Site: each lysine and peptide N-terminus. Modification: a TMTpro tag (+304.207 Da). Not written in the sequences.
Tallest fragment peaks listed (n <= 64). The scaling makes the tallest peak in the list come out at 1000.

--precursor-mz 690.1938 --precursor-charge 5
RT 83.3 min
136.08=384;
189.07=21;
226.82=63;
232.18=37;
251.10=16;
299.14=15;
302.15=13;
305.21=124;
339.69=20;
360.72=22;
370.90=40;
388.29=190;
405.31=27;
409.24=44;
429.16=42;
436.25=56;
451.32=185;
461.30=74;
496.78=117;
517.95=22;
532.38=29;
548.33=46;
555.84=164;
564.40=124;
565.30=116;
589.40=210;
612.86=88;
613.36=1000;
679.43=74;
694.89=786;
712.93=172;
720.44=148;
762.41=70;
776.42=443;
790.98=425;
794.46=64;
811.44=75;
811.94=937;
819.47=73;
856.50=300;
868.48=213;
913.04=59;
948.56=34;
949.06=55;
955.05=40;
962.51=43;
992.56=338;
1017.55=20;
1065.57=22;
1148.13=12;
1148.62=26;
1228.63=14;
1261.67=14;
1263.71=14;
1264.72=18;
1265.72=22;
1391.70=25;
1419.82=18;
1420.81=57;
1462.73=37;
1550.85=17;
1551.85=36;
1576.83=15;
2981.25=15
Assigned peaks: 136.08 Imm-Y, 189.07 int MG, 302.15 int IMG, 305.21 tag ion, 429.16 int PTDD, 436.25 b1, 451.32 y1, 496.78 y6^2+, 532.38 int VK, 548.33 int KD, 555.84 b4^2+, 564.40 y2, 565.30 b2, 589.40 int GVK, 613.36 b5^2+, 679.43 y3, 694.89 b6^2+, 712.93 y7^2+, 720.44 int MGVK, 776.42 b7^2+, 790.98 y9^2+, 794.46 y4, 811.94 b8^2+, 856.50 y10^2+, 868.48 b9^2+, 913.04 y11^2+, 948.56 y12^2+, 949.06 y12^2+ M+1, 962.51 b11^2+, 992.56 y6
Peptide candidates:
* MELKDYYAIMGVKPTDDLK [very strong]
PTMs: only the fixed ones
Elemental formula: C132[13C]28H260N26[15N]8O43S2
Calculated mass: 3445.9347 Da
Bonds covered: 16 of 18

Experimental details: Protease: trypsin. Spectrometer: Orbitrap Fusion Lumos.